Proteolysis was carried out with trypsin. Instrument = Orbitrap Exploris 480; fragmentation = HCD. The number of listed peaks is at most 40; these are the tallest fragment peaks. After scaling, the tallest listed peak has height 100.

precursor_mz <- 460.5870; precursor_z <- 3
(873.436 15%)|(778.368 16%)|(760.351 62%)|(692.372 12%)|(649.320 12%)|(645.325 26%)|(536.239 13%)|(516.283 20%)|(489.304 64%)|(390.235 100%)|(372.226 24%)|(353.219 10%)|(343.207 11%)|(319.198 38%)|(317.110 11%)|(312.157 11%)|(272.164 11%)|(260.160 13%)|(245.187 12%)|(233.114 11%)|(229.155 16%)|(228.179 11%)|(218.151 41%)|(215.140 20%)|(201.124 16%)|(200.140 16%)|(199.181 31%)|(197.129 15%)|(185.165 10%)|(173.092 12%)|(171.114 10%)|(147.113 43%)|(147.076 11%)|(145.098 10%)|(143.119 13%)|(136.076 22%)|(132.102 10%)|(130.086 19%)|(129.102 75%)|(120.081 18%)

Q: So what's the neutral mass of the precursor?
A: It is 1378.739 Da, since (m/z − 1.00728) × 3 gives that value.

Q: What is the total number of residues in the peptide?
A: 12 residues.

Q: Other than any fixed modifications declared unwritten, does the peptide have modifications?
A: Negative.

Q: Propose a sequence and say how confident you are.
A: EIKYEDLVATAK [almost certain]

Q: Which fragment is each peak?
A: 147.113 = y1 | 218.151 = y2 | 319.198 = y3 | 390.235 = y4 | 489.304 = y5 | 778.368 = b6 | 129.102 = y1-H2O | 130.086 = y1-NH3 | 200.140 = y2-H2O | 201.124 = y2-NH3 | 372.226 = y4-H2O | 353.219 = b3-H2O | 516.283 = b4-H2O | 645.325 = b5-H2O | 760.351 = b6-H2O | 873.436 = b7-H2O | 215.140 = a2 | 143.119 = internal VA-CO | 145.098 = internal AT-CO | 171.114 = internal VA | 173.092 = internal AT | 272.164 = internal VAT | 536.239 = internal KYED | 136.076 = immonium Y

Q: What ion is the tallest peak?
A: m/z 390.235 corresponds to y4, i.e. the last 4 residues (ATAK), charge 1+.

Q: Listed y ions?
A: y1, y2, y3, y4 and y5.

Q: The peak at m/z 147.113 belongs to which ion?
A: Ion: y1. m/z: 147.113. Corresponds to the last residue (K), charge 1+.

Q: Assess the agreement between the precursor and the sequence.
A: +3.5 ppm, based on a calculated m/z of 460.5854.